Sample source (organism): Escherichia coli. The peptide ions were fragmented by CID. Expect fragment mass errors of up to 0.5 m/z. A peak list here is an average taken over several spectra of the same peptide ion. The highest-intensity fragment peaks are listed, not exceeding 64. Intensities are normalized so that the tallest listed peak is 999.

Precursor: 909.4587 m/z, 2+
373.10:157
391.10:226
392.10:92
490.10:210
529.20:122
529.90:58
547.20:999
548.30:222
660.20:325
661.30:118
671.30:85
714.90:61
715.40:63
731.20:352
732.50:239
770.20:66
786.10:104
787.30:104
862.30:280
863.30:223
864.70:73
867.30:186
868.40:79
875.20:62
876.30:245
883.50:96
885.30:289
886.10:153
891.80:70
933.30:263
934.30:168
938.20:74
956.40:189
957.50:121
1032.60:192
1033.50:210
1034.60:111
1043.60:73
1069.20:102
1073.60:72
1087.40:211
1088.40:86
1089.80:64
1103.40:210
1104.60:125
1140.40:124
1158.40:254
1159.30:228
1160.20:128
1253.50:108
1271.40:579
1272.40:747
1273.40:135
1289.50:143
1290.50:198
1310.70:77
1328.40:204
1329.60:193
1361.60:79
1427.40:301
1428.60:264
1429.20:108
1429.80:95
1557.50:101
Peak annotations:
  391.10 y3 +EDK
  490.10 y4 +V
  547.20 y5 +G
  660.20 y6 +L
  731.20 y7 +A
  862.30 y8 +M
  933.30 y9 +A
  1103.40 y11 +AV
  1289.50 y12 +W
  529.20 b5
  786.10 b7 +WA
  885.30 b8 +V
  956.40 b9 +A
  1087.40 b10 +M
  1158.40 b11 +A
  1271.40 b12 +L
  1328.40 b13 +G
  1427.40 b14 +V
  373.10 y3-H2O
  867.30 b8-H2O
  938.20 b9-H2O
  1140.40 b11-H2O
  1253.50 b12-H2O
  1310.70 b13-H2O
  548.30 y5 13C
  661.30 y6 13C
  934.30 y9 13C
  957.50 b9 13C
  1088.40 b10 13C
  1104.60 y11 13C
  1159.30 b11 13C
  1329.60 b13 13C
  1428.60 b14 13C
Candidate: DLTQAWAVAMALGVEDK, very high, 99%
Mods: none
Elemental formula: C80H128N20O26S
Theoretical neutral mass: 1816.9029 Da
Matched intensity: 64%
Bond coverage: 10 of 16
From protein: Thiol:disulfide interchange protein DsbA (dsbA, P0AEG4)